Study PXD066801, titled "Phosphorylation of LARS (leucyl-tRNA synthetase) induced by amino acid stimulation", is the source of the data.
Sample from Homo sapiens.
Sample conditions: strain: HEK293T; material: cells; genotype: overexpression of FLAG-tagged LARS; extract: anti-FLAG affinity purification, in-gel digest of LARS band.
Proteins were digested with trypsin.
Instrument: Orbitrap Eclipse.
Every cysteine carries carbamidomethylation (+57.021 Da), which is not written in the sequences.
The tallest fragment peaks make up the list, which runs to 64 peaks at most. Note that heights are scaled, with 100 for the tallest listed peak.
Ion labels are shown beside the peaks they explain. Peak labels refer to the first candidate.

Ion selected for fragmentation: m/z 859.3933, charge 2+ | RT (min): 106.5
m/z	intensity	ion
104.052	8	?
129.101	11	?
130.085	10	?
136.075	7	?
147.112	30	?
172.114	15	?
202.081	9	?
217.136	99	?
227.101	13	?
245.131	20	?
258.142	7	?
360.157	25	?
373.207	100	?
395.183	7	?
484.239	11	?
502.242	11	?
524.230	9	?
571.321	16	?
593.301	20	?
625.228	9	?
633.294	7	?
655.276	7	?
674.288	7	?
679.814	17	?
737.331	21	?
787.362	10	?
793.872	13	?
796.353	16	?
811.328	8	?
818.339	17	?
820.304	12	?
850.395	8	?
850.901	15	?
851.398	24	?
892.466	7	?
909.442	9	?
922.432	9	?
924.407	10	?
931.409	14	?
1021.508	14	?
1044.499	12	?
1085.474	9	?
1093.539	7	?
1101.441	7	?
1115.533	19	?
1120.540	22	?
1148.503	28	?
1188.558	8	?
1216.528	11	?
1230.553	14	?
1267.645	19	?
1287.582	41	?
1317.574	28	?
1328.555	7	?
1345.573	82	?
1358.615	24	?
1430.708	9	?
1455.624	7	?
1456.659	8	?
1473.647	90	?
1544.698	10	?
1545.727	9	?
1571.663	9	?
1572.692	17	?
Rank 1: none found